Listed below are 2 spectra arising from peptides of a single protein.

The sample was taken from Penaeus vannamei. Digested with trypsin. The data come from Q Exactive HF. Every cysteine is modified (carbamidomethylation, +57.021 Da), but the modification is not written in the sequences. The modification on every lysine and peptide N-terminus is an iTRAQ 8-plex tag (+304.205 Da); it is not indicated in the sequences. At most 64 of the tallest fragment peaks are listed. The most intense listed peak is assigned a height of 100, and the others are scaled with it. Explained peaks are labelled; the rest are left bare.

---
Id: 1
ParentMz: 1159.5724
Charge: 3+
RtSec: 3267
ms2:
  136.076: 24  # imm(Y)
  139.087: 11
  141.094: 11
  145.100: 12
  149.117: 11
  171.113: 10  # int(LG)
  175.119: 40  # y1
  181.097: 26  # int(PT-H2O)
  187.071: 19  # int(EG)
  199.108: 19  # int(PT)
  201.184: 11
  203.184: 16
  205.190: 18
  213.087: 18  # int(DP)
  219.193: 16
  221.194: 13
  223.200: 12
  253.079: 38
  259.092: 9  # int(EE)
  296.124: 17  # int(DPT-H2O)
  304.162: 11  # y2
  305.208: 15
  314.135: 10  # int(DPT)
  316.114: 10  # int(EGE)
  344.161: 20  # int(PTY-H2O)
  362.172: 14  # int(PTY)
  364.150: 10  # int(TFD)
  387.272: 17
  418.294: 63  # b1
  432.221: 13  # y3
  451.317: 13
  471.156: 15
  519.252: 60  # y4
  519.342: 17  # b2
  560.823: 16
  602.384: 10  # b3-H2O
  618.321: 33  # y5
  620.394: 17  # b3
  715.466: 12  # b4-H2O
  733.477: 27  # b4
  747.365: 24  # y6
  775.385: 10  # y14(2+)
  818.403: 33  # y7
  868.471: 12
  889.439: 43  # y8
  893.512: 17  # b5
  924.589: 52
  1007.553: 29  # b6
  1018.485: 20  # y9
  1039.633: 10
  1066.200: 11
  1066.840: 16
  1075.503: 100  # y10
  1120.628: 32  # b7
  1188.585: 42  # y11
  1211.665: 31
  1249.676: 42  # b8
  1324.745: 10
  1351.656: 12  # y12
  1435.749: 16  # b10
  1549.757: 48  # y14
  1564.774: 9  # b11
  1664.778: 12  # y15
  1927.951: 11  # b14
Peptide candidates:
1. LTTLCNLEGEETFDPTYLGEAAEVSQER [fairly confident, 90%]

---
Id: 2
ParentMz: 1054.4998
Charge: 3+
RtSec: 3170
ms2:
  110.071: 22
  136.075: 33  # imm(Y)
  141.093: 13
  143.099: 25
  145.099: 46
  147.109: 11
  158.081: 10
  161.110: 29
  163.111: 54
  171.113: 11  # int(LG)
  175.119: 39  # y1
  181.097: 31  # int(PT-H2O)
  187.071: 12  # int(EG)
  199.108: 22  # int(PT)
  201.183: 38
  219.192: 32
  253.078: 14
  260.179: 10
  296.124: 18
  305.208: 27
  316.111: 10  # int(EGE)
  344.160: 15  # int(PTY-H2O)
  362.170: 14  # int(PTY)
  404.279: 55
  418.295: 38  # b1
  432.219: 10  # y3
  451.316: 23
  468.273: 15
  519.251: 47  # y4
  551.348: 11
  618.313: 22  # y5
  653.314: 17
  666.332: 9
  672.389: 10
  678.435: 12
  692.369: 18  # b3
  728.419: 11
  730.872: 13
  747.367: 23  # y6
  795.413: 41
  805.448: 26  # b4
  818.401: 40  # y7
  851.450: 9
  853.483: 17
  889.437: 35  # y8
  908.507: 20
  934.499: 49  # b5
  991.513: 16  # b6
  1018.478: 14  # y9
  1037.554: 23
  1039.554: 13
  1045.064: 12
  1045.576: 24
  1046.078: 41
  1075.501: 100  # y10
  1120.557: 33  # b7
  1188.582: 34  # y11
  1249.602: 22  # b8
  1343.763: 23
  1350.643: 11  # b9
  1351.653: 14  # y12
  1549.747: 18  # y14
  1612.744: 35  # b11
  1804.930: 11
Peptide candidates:
1. LCNLEGEETFDPTYLGEAAEVSQER [confident, 99%]

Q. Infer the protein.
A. T-complex protein 1 subunit alpha (C7M84_025548, A0A3R7SYF7).

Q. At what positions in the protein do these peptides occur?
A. LTTLCNLEGEETFDPTYLGEAAEVSQER (330-357), LCNLEGEETFDPTYLGEAAEVSQER (333-357).

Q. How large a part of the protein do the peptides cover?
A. Covered: 28 of 555 residues = 5%.